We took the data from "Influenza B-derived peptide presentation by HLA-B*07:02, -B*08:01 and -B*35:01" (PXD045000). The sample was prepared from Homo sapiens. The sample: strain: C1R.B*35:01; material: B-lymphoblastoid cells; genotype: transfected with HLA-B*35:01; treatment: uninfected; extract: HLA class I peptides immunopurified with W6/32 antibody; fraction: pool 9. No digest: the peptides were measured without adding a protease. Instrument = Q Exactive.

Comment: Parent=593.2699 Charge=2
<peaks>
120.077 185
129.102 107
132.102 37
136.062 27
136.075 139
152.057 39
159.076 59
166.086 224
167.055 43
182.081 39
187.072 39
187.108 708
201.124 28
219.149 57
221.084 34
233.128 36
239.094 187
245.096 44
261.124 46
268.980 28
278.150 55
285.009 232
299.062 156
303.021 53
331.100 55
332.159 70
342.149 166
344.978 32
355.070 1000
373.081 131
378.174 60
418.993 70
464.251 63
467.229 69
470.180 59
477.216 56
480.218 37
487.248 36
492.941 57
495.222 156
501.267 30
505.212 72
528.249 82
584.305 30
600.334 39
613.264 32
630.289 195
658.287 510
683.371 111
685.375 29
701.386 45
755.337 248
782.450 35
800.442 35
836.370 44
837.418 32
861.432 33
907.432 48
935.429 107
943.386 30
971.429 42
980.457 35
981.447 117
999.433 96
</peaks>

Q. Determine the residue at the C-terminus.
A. Alanine, symbol A.

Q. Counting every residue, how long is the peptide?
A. 10 residues in total.

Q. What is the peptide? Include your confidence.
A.
1. YPYAYPPM[+15.9949]PA | 98%

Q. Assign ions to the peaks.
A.
187.11  y2 +PA
528.25  y5 +PPM[+15.9949]
261.12  b2 +YP
495.22  b4 +YA
658.29  b5 +Y
755.34  b6 +P
999.43  b8 +PM[+15.9949]
464.25  y5-CH4SO
477.22  b4-H2O
935.43  b8-CH4SO
233.13  a2
467.23  a4
630.29  a5
971.43  a8
332.16  int. PYA
342.15  int. PPM[+15.9949]
505.21  int. YPPM[+15.9949]
136.08  immonium Y

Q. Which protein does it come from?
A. TNFAIP3-interacting protein 1 (TNIP1, Q15025), residues 548 to 557.

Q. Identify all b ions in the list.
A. b2, b4, b5, b6 and b8.